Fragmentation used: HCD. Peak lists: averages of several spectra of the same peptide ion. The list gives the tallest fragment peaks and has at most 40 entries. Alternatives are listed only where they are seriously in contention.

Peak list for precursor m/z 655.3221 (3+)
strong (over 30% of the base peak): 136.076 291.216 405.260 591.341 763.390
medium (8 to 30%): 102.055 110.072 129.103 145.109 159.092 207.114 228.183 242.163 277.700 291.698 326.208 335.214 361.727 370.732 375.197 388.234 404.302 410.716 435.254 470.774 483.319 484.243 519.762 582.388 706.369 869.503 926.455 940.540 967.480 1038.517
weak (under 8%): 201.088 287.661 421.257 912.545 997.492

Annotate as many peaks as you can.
{"Imm-E": 102.055, "Imm-Y": 136.076, "cleaved tag": 145.109, "Imm-W": 159.092, "int AE": 201.088, "b3-H3PO4^2+": 242.163, "y3-NH3^2+": 287.661, "y1": 291.216, "b4-H3PO4^2+": 291.698, "b5-H3PO4^2+": 335.214, "b6-H3PO4^2+": 370.732, "b5-H2O^2+": 375.197, "y2-NH3": 388.234, "y2": 405.260, "b6-H2O^2+": 410.716, "b7-H3PO4^2+": 435.254, "b8-H3PO4^2+": 470.774, "b3-H3PO4": 483.319, "b7^2+": 484.243, "b8^2+": 519.762, "b4-H3PO4": 582.388, "y3": 591.341, "y4": 706.369, "y5": 763.390, "b7-H3PO4": 869.503, "y6": 926.455, "b8-H3PO4": 940.540, "b7": 967.480, "y7": 997.492, "b8": 1038.517}

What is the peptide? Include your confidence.
[iTRAQ4plex]-RLS[Phospho]VSAEAYGDWNK[iTRAQ4plex]
Posterior probability: 98%

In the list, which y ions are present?
y1, y2, y3, y4, y5, y6 and y7.

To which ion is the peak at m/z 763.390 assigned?
m/z 763.390 is assigned as y5, that is, the last 5 residues (GDWNK), charge 1+.

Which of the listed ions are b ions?
b7 and b8.